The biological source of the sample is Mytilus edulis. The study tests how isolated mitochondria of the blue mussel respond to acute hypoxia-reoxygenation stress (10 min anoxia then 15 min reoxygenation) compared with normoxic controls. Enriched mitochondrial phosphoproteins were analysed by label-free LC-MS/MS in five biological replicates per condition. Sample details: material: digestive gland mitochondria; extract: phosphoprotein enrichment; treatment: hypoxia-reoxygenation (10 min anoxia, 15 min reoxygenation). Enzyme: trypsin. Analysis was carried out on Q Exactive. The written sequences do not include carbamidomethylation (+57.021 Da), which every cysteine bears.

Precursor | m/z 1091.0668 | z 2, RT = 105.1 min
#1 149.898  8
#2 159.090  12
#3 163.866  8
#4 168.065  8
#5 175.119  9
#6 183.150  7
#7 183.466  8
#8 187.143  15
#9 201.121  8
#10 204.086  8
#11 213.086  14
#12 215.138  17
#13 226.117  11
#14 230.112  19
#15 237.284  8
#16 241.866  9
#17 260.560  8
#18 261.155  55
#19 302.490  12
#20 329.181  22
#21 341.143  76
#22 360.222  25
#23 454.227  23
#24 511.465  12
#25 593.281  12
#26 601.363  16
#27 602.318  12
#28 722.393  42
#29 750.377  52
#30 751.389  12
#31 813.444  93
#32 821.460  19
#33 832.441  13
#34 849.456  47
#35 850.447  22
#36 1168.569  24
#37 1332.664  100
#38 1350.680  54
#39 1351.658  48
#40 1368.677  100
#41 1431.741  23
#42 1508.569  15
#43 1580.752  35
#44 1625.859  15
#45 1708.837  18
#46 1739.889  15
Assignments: 261.155 [y2], 360.222 [y3], 601.363 [y5], 813.444 [y7], 1332.664 [y12], 1431.741 [y13], 1739.889 [y16], 215.138 [b2], 329.181 [b3], 750.377 [b7], 849.456 [b8], 1168.569 [b11], 1368.677 [b13], 1580.752 [b15], 1708.837 [b16], 832.441 [b8-NH3], 1350.680 [b13-H2O], 1351.658 [b13-NH3], 187.143 [a2], 722.393 [a7], 821.460 [a8], 201.121 [int. SL], 213.086 [int. PD], 341.143 [int. PDQ], 454.227 [int. LPDQ]
Top hit: TLNLNGHVGFDSLPDQLVNK
Certainty: 0.99
Runners-up: none found
PTMs: none
Chemical formula: C96H153N27O31
Monoisotopic mass: 2180.1226 Da
Precursor error: -1.6 ppm
Matched intensity: 80%
Bond coverage: 11 of 19
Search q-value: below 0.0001
Protein match: Septin (MEDL_22122, A0A8S3RF37)
Location: 50-69
Species: Mytilus edulis
Measured neutral mass: 2180.119 Da